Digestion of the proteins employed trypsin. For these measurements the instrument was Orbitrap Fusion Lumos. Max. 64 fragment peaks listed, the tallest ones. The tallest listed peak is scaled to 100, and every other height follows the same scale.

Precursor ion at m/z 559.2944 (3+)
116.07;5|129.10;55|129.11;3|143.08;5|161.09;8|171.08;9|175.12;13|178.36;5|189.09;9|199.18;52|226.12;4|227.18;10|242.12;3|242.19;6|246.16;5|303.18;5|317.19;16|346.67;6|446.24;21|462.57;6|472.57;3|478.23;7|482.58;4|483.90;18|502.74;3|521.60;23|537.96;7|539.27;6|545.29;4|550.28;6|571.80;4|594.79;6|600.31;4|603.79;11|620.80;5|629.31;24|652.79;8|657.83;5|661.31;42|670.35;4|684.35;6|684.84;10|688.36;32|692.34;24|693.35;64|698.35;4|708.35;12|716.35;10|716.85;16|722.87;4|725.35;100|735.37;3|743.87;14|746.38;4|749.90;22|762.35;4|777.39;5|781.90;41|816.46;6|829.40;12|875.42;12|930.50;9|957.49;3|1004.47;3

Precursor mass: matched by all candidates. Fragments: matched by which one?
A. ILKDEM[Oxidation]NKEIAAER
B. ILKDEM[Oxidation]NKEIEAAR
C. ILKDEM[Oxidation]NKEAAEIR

B, sequence ILKDEM[Oxidation]NKEIEAAR. Matched b and y ions: 12 for A, 14 for B and 12 for C.

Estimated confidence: very strong
Peak identities: 129.11 imm. R, 143.08 int(AA), 175.12 y1, 199.18 a2, 227.18 b2, 242.19 int(LK), 246.16 y2, 317.19 y3, 446.24 y4, 483.90 y12³⁺, 521.60 y13³⁺, 537.96 parent-CH4SO³⁺, 539.27 y9²⁺, 550.28 b9-H2O²⁺, 571.80 y10-CH4SO²⁺, 594.79 y10-H2O²⁺, 603.79 y10²⁺, 629.31 y11-CH4SO²⁺, 652.79 y11-NH3²⁺, 661.31 y11²⁺, 670.35 y6-H2O, 688.36 y6, 693.35 y12-CH4SO²⁺, 716.35 y12-H2O²⁺, 716.85 y12-NH3²⁺, 725.35 y12²⁺, 746.38 b6, 749.90 y13-CH4SO²⁺, 781.90 y13²⁺, 816.46 y7, 930.50 y8